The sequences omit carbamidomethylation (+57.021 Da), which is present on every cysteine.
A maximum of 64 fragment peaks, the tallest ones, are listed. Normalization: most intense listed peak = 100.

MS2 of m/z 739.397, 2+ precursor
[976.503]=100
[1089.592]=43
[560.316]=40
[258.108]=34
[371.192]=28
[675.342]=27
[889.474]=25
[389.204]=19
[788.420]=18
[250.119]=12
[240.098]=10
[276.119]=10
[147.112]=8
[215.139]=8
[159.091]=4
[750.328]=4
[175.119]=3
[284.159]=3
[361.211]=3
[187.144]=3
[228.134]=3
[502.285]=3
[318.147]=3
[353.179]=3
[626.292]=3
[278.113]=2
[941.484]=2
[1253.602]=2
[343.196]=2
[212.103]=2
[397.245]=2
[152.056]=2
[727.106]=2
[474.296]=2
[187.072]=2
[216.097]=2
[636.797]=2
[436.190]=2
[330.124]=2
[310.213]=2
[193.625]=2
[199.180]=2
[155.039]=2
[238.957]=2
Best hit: SSTLLSTLDGLTNR
Reliability: 0.99
Modified residues: none; Formula: C61H108N18O24; Calculated mass: 1476.7784 Da; Matched intensity: 81%; Backbone bonds with an ion: 8 of 13; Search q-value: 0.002; Protein match: Malonyl-CoA decarboxylase, mitochondrial (mlcd-1, Q20048); Location: 14-27; Taxon: Caenorhabditis elegans; Neutral mass: 1476.779 Da; Order not shown by the fragments: S1-T3, G10-N13
Labelled peaks:
[976.503]=100 y9
[1089.592]=43 y10
[560.316]=40 y5
[258.108]=34 b3-18
[371.192]=28 b4-18
[675.342]=27 y6
[889.474]=25 y8
[389.204]=19 b4
[788.420]=18 y7
[250.119]=12 unassigned
[240.098]=10 unassigned
[276.119]=10 b3
[147.112]=8 unassigned
[215.139]=8 int TL
[159.091]=4 unassigned
[750.328]=4 unassigned
[175.119]=3 y1
[284.159]=3 unassigned
[361.211]=3 a4
[187.144]=3 int TL-28
[228.134]=3 unassigned
[502.285]=3 b5
[318.147]=3 unassigned
[353.179]=3 unassigned
[626.292]=3 unassigned
[278.113]=2 unassigned
[941.484]=2 unassigned
[1253.602]=2 unassigned
[343.196]=2 unassigned
[212.103]=2 unassigned
[397.245]=2 unassigned
[152.056]=2 unassigned
[727.106]=2 unassigned
[474.296]=2 a5
[187.072]=2 unassigned
[216.097]=2 int TN
[636.797]=2 unassigned
[436.190]=2 unassigned
[330.124]=2 unassigned
[310.213]=2 unassigned
[193.625]=2 unassigned
[199.180]=2 unassigned
[155.039]=2 unassigned
[238.957]=2 unassigned

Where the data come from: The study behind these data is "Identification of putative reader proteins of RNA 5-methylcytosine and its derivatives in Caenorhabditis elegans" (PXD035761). The origin of the sample is Caenorhabditis elegans. Protein cleavage by trypsin. Spectra from Q Exactive. Where isotope peaks gave a fragment's charge, it was converted to its singly charged m/z.